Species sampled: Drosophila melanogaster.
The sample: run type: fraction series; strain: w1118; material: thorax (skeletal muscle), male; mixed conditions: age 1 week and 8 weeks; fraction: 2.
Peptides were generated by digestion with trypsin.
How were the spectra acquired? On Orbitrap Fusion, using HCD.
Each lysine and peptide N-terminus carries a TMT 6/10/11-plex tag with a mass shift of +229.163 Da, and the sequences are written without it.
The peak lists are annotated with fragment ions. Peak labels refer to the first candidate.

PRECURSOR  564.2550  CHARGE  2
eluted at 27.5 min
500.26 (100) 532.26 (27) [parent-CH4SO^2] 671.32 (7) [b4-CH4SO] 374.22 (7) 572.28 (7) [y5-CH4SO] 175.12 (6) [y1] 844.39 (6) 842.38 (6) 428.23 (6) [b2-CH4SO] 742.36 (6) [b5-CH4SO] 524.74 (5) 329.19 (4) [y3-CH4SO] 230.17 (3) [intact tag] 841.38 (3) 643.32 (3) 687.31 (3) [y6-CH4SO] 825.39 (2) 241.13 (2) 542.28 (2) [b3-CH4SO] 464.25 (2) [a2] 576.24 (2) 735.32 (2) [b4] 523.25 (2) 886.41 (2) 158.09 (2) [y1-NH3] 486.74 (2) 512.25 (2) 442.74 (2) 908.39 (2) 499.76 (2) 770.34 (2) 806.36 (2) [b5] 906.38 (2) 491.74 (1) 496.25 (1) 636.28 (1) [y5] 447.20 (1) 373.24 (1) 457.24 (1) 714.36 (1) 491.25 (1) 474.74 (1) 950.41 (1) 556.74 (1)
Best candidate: M(+15.99)DNEAM(+15.99)R
Confidence: 0.90
Modifications: oxidation on M1 and oxidation on M6; Formula: C40[13C]4H75N12[15N]O17S2; Theoretical neutral mass: 1126.4950 Da; Share of listed intensity explained: 33%; Cleavages seen: 4 of 6; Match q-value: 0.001; Source protein: Bent, isoform F (bt, D1YSG0); Measured neutral mass: 1126.495 Da